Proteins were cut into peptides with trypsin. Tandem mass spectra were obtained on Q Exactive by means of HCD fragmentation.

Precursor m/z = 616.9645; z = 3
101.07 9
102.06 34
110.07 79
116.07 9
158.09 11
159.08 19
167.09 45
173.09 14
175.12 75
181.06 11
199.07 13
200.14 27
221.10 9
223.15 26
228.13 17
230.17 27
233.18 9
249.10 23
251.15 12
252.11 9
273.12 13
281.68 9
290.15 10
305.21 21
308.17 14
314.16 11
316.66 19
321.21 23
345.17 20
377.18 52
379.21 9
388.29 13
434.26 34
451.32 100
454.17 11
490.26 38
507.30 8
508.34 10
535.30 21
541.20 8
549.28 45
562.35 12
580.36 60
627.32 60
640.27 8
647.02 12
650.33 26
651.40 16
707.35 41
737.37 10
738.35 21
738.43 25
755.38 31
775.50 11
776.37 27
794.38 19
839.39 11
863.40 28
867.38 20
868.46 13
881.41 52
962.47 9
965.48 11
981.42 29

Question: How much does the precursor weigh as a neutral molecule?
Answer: Neutral mass: 1847.872 Da; formula: (m/z − 1.00728) × 3.

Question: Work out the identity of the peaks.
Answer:
y1 +R: 175.12
y2 +D: 290.15
y3 +S: 377.18
y4 +I: 490.26
y5 +H: 627.32
y5^2: 314.16
y6 +Q: 755.38
y7 +L: 868.46
b1 +[TMTpro]-E: 434.26
b2 +D: 549.28
b3 +T: 650.33
b4 +G: 707.35
b5 +C[Carbamidomethyl]: 867.38
b6 +N: 981.42
y1-17: 158.09
y2-17: 273.12
y6-18: 737.37
y6-17: 738.35
y8-17: 965.48
a5: 839.39
int. TG: 159.08
int. NL-28: 200.14
int. HI-28: 223.15
int. NL: 228.13
int. HI: 251.15
int. LQH: 379.21
Imm-Q: 101.07
Imm-E: 102.06
Imm-H: 110.07
cleaved tag: 305.21

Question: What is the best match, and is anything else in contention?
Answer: [TMTpro]-EDTGC[Carbamidomethyl]NLQHISDR
Match probability: 99%

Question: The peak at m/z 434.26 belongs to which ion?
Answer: The m/z 434.26 peak is b1, meaning the first residue (E), charge 1+.